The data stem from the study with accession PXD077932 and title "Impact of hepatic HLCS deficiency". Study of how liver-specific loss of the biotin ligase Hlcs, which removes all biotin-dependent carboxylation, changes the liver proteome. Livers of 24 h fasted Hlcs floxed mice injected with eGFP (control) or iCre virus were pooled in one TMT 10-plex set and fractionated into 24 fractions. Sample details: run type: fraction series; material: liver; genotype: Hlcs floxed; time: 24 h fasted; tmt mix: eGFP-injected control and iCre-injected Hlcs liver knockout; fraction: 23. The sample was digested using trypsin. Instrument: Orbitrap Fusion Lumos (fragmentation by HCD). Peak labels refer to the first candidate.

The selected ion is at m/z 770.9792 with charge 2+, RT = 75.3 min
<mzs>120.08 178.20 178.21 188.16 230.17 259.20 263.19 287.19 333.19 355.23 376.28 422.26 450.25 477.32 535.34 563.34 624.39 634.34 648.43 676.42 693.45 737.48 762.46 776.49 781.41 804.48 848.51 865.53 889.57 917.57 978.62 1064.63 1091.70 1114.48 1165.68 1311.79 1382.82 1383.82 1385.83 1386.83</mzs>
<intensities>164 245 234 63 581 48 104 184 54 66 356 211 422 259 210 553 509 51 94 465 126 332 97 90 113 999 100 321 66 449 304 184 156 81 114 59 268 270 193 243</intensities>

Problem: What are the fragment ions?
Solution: 376.28 is y1 +K[TMT6plex]; 477.32 is y2 +T; 624.39 is y3 +F; 737.48 is y4 +I; 865.53 is y5 +Q; 978.62 is y6 +L; 1091.70 is y7 +L; 287.19 is b1 +[TMT6plex]-G; 450.25 is b2 +Y; 563.34 is b3 +L; 676.42 is b4 +L; 804.48 is b5 +Q; 917.57 is b6 +I; 1064.63 is b7 +F; 1165.68 is b8 +T; 848.51 is y5-NH3; 259.20 is a1; 422.26 is a2; 535.34 is a3; 648.43 is a4; 776.49 is a5; 889.57 is a6; 762.46 is p-NH3^2; 355.23 is int(LLQ); 120.08 is immonium F; 230.17 is intact tag

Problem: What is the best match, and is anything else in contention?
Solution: [TMT6plex]-GYLLQIFTK[TMT6plex] 99%